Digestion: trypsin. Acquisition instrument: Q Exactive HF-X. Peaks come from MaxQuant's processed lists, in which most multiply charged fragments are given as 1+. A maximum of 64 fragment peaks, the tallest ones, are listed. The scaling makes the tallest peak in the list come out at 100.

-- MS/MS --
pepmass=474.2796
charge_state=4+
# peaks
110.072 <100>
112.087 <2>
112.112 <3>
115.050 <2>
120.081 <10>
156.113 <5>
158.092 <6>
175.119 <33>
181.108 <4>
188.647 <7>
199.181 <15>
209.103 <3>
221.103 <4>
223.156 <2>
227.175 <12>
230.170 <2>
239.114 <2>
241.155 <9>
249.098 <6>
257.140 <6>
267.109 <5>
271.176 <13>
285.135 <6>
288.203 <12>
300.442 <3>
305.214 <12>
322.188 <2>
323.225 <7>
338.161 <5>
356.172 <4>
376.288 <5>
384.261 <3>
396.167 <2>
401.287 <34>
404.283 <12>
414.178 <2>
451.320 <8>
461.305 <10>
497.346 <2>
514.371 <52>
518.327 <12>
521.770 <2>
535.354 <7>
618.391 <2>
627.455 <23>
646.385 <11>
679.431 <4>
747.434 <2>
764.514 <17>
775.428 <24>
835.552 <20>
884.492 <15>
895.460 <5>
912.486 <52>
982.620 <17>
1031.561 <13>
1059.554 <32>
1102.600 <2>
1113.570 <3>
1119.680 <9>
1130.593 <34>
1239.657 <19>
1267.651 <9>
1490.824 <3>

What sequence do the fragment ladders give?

The precursor at m/z 474.2796 with charge 4+ has a neutral mass of 1893.089 Da.

The y series is read from the C-terminus and starts from water plus a proton (19.018):
y1 175.119: +156.101 = R
y2 288.203: +113.084 = L/I
y3 401.287: +113.084 = L/I
y4 514.371: +113.084 = L/I
y5 627.455: +113.084 = L/I
y6 764.514: +137.059 = H
y7 835.552: +71.038 = A
y8 982.620: +147.068 = F
y9 1119.680: +137.060 = H
y? 1490.824: +371.144 = a stretch of undetermined residues
Delta mass, final y ion to intact peptide (MH+): 403.27 = V with the terminal +304.21

The b ions, taken from the N-terminus, build up from a proton (1.007):
b1 404.283: +403.276 = V with the terminal +304.21
b2 461.305: +57.022 = G
b3 518.327: +57.022 = G
b4 646.385: +128.058 = Q
b5 775.428: +129.043 = E
b6 912.486: +137.058 = H
b7 1059.554: +147.068 = F
b8 1130.593: +71.039 = A
b9 1267.651: +137.058 = H

The peptide (tmtpro)-VGGQEHFAHLLILR is the match, with a theoretical mass of 1893.091 Da. Note that the steps do not separate L from I.

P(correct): 99%
Peak annotations:
110.07  imm(H)
912.49  b6
514.37  y4
1130.59  b8
401.29  y3
175.12  y1
1059.55  b7
775.43  b5
627.46  y5
835.55  y7
1239.66  a9
982.62  y8
764.51  y6
884.49  a6
199.18  int. LL-CO
271.18  y2-NH3
1031.56  a7
288.20  y2
404.28  b1
227.18  int. LL
305.21  tag ion
518.33  b3
646.39  b4
461.31  b2
120.08  imm(F)
1267.65  b9
1119.68  y9
158.09  y1-NH3
285.14  int. HF
249.10  int. EH-H2O
257.14  int. HF-CO
267.11  int. EH
895.46  b6-NH3
376.29  a1
356.17  int. HFA
181.11  int. AH-CO
384.26  y3-NH3
1113.57  b8-NH3
1490.82  y13
209.10  int. AH
115.05  int. GG
1102.60  a8
322.19  int. AHL
239.11  int. EH-CO
414.18  int. EHF
618.39  a4
396.17  int. EHF-H2O
747.43  a5
497.35  y4-NH3
112.09  imm(R-NH3)
521.77  b7-NH3(2+)